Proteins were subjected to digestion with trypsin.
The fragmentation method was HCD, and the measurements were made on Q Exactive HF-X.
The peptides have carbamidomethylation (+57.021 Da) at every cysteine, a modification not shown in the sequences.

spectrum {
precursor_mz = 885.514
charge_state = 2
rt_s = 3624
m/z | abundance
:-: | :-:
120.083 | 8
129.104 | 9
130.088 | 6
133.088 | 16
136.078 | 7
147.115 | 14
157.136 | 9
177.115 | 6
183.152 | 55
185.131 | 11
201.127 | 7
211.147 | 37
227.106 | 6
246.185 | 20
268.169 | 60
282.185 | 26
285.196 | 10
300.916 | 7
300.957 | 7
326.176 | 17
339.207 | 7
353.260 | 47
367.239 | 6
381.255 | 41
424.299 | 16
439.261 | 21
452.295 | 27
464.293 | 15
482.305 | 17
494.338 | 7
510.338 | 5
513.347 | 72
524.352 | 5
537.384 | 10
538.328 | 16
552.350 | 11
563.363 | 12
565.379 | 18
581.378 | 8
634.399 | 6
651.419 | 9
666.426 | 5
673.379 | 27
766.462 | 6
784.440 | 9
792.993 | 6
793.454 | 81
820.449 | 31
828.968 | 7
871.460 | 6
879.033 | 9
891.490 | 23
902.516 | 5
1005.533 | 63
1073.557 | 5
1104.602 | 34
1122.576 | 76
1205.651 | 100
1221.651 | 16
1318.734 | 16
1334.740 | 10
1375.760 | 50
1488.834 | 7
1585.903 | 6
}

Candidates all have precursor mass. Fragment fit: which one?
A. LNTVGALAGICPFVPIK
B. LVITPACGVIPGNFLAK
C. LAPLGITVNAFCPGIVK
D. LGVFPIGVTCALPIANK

Option: C; peptide: LAPLGITVNAFCPGIVK. Compare the matched b and y ions: 2 for A, 3 for B, 20 for C and 2 for D.

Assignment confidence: 99%
Fragment matches: imm(F) (120.083), y1-H2O (129.104), y1-NH3 (130.088), y1 (147.115), a2 (157.136), int PL-CO (183.152), b2 (185.131), int TV (201.127), int PL (211.147), y2 (246.185), int PLG (268.169), b3 (282.185), int APLG (339.207), int PGIV (367.239), int PLGI (381.255), a5 (424.299), b5 (452.295), int PLGIT (482.305), y5 (513.347), a6 (537.384), b6 (565.379), int PLGITV (581.378), b7 (666.426), y6 (673.379), y15²⁺ (793.454), y7 (820.449), y16²⁺ (828.968), y8 (891.490), y9 (1005.533), y10 (1104.602), y11 (1205.651), y12 (1318.734), y13 (1375.760), y14 (1488.834), y15 (1585.903)